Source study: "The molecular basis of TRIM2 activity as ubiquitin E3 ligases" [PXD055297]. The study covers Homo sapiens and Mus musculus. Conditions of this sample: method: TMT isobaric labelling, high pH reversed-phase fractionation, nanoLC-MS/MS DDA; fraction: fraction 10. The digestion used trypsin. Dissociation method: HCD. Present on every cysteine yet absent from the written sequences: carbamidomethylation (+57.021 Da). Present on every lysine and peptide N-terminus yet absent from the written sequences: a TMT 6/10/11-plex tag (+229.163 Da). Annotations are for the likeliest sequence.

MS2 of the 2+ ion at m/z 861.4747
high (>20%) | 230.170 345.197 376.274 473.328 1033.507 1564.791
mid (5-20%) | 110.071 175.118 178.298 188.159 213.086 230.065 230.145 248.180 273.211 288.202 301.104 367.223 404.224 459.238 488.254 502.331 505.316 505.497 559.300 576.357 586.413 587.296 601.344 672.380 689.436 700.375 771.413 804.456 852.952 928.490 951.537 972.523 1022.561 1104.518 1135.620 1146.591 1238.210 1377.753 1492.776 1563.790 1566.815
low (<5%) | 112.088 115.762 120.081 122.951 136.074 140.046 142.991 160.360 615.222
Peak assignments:
376.27 y1
505.32 y2
576.36 y3
689.44 y4
804.46 y5
951.54 y6
1022.56 y7
1377.75 y10
345.20 b1
459.24 b2
587.30 b3
700.38 b4
771.41 b5
1033.51 b7
1146.59 b8
559.30 a3
672.38 a4
852.95 precursor-NH3++
120.08 imm F
230.17 whole tag
Putative peptide: N[Deamidated]NQLAFDIAEK, firm
Error: -3.1 ppm | Neutral mass: 1720.935 Da